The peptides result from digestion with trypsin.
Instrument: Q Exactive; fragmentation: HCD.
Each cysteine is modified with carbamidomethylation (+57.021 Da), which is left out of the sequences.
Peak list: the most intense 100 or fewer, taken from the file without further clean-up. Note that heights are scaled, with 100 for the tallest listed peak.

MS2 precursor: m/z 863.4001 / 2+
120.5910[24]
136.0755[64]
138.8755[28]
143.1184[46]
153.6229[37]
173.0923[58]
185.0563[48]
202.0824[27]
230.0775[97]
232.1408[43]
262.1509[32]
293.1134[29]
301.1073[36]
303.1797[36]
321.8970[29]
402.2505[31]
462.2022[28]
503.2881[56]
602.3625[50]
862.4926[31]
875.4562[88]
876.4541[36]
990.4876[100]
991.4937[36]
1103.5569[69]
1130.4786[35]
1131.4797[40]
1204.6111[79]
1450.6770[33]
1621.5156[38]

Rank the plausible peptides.
DNYETLDGTDVTVAGR
Reliability: 0.99

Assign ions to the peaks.
immonium Y = 136.0755; a2 = 202.0824; b2 = 230.0775; y2 = 232.1408; internal-YE = 293.1134; y3 = 303.1797; y4 = 402.2505; y5 = 503.2881; y6 = 602.3625; y9 = 875.4562; y9 isotope = 876.4541; y10 = 990.4876; y10 isotope = 991.4937; y11 = 1103.5569; y12 = 1204.6111

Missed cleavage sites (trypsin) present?
No site was missed.

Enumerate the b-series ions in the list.
b2.

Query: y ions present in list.
y2, y3, y4, y5, y6, y9, y10, y11 and y12.